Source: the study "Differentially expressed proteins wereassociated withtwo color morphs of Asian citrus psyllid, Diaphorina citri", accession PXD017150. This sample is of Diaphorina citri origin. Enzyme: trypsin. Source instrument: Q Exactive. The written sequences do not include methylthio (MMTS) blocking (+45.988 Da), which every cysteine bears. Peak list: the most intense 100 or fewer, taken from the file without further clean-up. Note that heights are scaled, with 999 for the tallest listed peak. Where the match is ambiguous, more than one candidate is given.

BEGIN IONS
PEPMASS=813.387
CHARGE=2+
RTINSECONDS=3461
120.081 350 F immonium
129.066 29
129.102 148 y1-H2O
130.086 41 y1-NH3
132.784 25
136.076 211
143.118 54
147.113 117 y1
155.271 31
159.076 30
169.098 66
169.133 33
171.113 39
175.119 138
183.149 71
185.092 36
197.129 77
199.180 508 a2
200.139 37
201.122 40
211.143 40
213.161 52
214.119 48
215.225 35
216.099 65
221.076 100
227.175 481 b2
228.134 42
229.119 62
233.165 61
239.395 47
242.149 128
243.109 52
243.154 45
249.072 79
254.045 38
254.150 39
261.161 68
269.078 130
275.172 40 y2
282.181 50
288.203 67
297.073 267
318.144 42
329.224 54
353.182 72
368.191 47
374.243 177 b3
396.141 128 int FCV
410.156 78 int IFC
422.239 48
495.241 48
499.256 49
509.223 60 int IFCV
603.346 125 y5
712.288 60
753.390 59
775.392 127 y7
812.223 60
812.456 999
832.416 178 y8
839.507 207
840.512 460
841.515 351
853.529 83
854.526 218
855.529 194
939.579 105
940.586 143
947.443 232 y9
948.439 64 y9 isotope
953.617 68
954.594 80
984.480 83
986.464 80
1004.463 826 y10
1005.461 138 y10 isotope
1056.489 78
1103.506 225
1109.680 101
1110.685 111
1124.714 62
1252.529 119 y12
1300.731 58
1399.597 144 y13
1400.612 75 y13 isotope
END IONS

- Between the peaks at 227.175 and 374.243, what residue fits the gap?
  Gap: 147.068 | Match: phenylalanine (F) | Residue mass: 147.068

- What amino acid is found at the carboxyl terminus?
  Lysine, K.

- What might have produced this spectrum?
  LIFCVGN(deam)GGDTNLQK (99%)

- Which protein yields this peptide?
  Uncharacterized protein LOC103515273 isoform X1 (LOC103515273, A0A1S3DCW9), residues 39 to 53.